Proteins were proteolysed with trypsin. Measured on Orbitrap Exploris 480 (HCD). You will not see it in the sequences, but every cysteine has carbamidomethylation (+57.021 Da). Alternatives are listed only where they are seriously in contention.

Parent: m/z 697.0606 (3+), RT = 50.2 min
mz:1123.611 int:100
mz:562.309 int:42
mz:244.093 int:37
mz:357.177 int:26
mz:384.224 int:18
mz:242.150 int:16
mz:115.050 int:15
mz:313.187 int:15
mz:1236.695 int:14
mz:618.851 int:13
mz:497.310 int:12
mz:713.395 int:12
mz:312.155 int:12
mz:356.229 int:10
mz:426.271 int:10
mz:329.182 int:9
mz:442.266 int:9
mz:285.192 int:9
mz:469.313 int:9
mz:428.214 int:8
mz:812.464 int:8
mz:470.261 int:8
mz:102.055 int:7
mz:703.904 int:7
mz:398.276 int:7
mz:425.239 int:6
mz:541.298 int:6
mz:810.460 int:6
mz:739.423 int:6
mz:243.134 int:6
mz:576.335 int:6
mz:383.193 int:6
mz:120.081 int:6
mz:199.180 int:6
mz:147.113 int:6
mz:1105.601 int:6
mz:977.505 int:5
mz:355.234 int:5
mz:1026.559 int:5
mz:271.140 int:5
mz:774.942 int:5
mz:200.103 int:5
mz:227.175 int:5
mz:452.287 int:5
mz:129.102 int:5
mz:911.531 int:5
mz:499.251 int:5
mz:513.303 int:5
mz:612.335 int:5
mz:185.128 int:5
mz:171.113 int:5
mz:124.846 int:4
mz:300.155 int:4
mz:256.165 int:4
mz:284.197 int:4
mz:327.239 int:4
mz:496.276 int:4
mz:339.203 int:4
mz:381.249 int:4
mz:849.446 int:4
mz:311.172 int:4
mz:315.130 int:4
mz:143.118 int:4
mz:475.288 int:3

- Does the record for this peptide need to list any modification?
  No, there is none to report.

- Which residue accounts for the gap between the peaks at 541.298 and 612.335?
  Measured gap 71.037 versus residue mass 71.037: a match to alanine (A).

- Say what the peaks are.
  147.11 is y1, 475.29 is y4, 576.34 is y5, 713.40 is y6, 812.46 is y7, 911.53 is y8, 1026.56 is y9, 1123.61 is y10, 562.31 is y10++, 1236.70 is y11, 618.85 is y11++, 703.90 is y13++, 739.42 is y14++, 774.94 is y15++, 810.46 is y16++, 115.05 is b2, 244.09 is b3, 357.18 is b4, 470.26 is b5, 541.30 is b6, 612.34 is b7, 129.10 is y1-H2O, 1105.60 is y10-H2O, 329.18 is a4, 442.27 is a5, 513.30 is a6, 143.12 is internal GL-CO, 171.11 is internal GL, 185.13 is internal LA, 199.18 is internal LL-CO, 200.10 is internal AAG, 227.18 is internal LL, 242.15 is internal LQ, 243.13 is internal EL, 256.17 is internal LAA, 271.14 is internal AAAG, 284.20 is internal GLL, 300.16 is internal GEL, 312.16 is internal PDV, 313.19 is internal AAGL, 355.23 is internal AGLL, 381.25 is internal GLLP, 425.24 is internal LPDV, 102.06 is Imm-E

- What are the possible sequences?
  GGELLAAAGLLPDVVHTSLQK - 0.99